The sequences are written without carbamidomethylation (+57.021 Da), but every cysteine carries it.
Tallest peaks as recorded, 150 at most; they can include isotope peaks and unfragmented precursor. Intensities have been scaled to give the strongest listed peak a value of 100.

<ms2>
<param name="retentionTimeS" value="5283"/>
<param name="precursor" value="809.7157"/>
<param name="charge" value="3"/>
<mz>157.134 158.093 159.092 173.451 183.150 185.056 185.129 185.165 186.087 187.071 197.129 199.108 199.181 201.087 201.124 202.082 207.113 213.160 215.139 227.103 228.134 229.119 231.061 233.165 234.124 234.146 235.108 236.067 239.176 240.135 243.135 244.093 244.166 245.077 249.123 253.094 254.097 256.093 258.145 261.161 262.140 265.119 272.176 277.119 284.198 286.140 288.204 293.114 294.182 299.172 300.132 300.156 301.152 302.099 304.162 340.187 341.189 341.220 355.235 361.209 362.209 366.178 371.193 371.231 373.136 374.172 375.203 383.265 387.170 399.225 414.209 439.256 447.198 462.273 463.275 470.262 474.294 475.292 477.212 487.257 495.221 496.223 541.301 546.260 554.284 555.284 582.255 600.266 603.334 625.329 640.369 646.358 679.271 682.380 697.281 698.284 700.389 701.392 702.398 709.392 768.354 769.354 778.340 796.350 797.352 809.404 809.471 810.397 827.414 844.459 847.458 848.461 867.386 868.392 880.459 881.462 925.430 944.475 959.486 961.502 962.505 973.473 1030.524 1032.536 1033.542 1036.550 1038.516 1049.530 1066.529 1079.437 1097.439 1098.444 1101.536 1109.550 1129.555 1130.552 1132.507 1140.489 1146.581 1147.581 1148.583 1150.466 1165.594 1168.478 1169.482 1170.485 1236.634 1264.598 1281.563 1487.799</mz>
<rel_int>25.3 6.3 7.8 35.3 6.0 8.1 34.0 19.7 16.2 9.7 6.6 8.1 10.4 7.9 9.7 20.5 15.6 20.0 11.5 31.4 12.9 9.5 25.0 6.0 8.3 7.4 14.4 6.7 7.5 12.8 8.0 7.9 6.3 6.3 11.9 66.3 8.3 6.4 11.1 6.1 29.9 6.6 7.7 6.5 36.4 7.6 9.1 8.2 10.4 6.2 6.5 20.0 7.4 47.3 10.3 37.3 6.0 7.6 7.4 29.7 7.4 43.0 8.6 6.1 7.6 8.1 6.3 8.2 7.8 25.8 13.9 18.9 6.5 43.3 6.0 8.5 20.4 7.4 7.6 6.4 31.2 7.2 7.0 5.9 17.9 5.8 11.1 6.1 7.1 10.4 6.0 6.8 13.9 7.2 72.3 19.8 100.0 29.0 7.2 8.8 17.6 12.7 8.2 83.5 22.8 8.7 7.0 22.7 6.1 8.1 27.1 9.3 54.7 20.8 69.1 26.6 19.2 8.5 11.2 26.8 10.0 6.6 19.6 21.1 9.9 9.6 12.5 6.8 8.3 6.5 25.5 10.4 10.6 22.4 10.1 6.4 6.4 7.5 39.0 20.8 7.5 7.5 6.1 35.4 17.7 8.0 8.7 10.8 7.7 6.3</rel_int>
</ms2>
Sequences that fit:
1. DHIESDVAN(deam)DAINANFPEIVDK (probable)
Monoisotopic mass: 2426.1238 Da
Mass error: +0.6 ppm
Backbone bonds with an ion: 18 of 21
From protein: Trigger factor (tig, Q8R5Z2)
Organism: Fusobacterium nucleatum
Observed mass: 2426.125 Da
Order not fixed by the main ion series: D1-H2, N9-D10, D21-K22
Fragment ions:
- 157.134: internal AI-CO
- 158.093: internal NA-CO
- 185.129: internal AI
- 185.165: internal IV-CO
- 186.087: internal NA
- 187.071: internal AN(deam)
- 199.108: internal PE-CO
- 213.160: internal IV
- 215.139: internal IE-CO
- 227.103: internal PE
- 228.134: internal IN
- 231.061: internal N(deam)D
- 243.135: internal IE
- 253.094: b2
- 254.097: b2 iso1
- 262.140: y2
- 286.140: internal DVA
- 299.172: internal AIN
- 300.132: internal NAN
- 300.156: internal DAI
- 302.099: internal AN(deam)D
- 340.187: internal PEI
- 341.189: internal PEI iso1
- 361.209: y3
- 362.209: y3 iso1
- 366.178: b3
- 373.136: internal AN(deam)DA
- 374.172: internal FPE
- 439.256: internal PEIV
- 447.198: internal NANF
- 474.294: y4
- 477.212: b4-H2O
- 487.257: internal FPEI
- 495.221: b4
- 496.223: b4 iso1
- 554.284: internal PEIVD
- 555.284: internal PEIVD iso1
- 582.255: b5
- 603.334: y5
- 679.271: b6-H2O
- 682.380: y6-H2O
- 697.281: b6
- 698.284: b6 iso1
- 700.389: y6
- 701.392: y6 iso1
- 702.398: y6 iso2
- 768.354: a7
- 769.354: a7 iso1
- 778.340: b7-H2O
- 796.350: b7
- 797.352: b7 iso1
- 847.458: y7
- 848.461: y7 iso1
- 867.386: b8
- 868.392: b8 iso1
- 944.475: y8-NH3
- 961.502: y8
- 962.505: y8 iso1
- 1032.536: y9
- 1033.542: y9 iso1
- 1079.437: b10-H2O
- 1097.439: b10
- 1098.444: b10 iso1
- 1129.555: y10-NH3
- 1130.552: y10-NH3 iso1
- 1132.507: b21-NH3²⁺
- 1140.489: a11
- 1146.581: y10
- 1147.581: y10 iso1
- 1148.583: y10 iso2
- 1150.466: b11-H2O
- 1168.478: b11
- 1169.482: b11 iso1
- 1170.485: b11 iso2
- 1281.563: b12

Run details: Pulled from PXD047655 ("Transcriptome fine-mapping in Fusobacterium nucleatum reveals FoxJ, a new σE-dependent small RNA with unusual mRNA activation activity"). The sample under study is from Fusobacterium nucleatum subsp. nucleatum ATCC 23726. Experimental condition: strain: ATCC 23726; material: cells; genome: NZ_CP028109.1. Digest: trypsin. Fragmentation: HCD; instrument: Orbitrap Fusion.